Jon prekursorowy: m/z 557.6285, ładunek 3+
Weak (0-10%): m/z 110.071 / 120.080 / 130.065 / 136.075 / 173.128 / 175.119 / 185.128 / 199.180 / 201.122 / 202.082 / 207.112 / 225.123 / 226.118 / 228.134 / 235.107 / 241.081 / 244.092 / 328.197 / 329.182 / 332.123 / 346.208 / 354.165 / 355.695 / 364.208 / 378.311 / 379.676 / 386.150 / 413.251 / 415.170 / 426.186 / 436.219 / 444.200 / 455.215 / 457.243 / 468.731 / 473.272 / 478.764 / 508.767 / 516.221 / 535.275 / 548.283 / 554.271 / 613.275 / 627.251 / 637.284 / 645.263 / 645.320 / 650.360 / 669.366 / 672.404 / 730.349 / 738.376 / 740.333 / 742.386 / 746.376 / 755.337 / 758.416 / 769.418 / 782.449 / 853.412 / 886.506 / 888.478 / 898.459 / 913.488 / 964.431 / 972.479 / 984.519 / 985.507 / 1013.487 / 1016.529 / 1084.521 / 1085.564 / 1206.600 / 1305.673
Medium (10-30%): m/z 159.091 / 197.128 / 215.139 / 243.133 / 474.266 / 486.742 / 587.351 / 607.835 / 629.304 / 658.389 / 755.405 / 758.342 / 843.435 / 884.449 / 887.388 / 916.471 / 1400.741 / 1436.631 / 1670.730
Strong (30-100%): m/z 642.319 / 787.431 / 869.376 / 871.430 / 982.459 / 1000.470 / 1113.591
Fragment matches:
ion	m/z
y3+	346.208
y4+	474.266
y5+	587.351
y6+	658.389
y7+	787.431
y8+	916.471
b3+	413.251
b5+	642.319
b6+	755.405
b7+	884.449
b8+	1013.487
b9+	1084.521
y2-NH3+	201.122
y3-H2O+	328.197
y3-NH3+	329.182
y4-NH3+	457.243
y7-H2O+	769.418
y8-H2O+	898.459
b6-NH3+	738.376
Suggested sequence: [+57.0215]-NKLNDLEEALQQAK
Confidence in the match: 50%
Lower-ranked matches: NK[+57.0215]LNDLEEALQQAK (10%); NKLND[+57.0215]LEEALQQAK (10%)
Same sequence; the site is what is uncertain.
Precursor neutral mass: 1669.864 Da

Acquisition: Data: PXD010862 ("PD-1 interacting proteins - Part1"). This sample is of Mus musculus origin. Conditions of this sample: material: CD4+ effector T cells; extract: Strep-Tactin affinity purification of PD-1 complexes. The peptides come from proteins digested with trypsin. Instrument of acquisition: Orbitrap Fusion Lumos. These are deconvoluted peaks, so an ion of higher charge, the precursor included, can appear at its 1+ m/z.